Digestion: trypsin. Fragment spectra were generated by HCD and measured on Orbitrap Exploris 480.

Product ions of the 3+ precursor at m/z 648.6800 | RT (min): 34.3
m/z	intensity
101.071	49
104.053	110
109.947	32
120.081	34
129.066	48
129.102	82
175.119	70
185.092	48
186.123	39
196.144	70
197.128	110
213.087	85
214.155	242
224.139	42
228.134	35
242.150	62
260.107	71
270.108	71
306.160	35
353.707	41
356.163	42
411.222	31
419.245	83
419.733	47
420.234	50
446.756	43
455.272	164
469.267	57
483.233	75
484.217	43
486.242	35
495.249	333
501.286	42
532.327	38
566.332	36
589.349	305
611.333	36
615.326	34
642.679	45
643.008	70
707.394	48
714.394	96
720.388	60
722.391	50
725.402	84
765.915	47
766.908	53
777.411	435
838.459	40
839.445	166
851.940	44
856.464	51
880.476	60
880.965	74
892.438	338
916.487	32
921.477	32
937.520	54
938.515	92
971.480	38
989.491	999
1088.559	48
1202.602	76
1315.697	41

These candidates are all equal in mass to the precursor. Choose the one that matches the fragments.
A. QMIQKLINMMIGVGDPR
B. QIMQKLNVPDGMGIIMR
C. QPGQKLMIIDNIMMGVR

QIMQKLNVPDGMGIIMR (B). Tally of matched b and y ions: 5 for A, 17 for B and 1 for C.

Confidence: confident
Fragment ions:
a(1) 101.071
imm(M) 104.053
y(1) 175.119
int(PD-CO) 185.092
int(VP) 197.128
int(PD) 213.087
a(2) 214.155
b(2)-H2O 224.139
int(LN) 228.134
b(2) 242.150
int(MQ) 260.107
int(PDG) 270.108
y(2) 306.160
b(3)-NH3 356.163
y(3) 419.245
b(7)-H2O(2+) 419.733
b(7)-H2O(2+) isotope 420.234
b(8)-H2O(2+) 469.267
b(4)-H2O 483.233
b(4)-NH3 484.217
y(9)-H2O(2+) 486.242
y(9)(2+) 495.249
int(IMQK) 501.286
y(4) 532.327
y(5) 589.349
b(5)-H2O 611.333
precursor-H2O(3+) 642.679
precursor-NH3(3+) 643.008
y(6) 720.388
y(13)(2+) 722.391
b(6)-NH3 725.402
y(7) 777.411
b(7)-H2O 838.459
b(7)-NH3 839.445
y(15)(2+) 851.940
b(7) 856.464
y(8) 892.438
b(8)-H2O 937.520
b(8)-NH3 938.515
y(9)-H2O 971.480
y(9) 989.491
y(10) 1088.559
y(11) 1202.602
y(12) 1315.697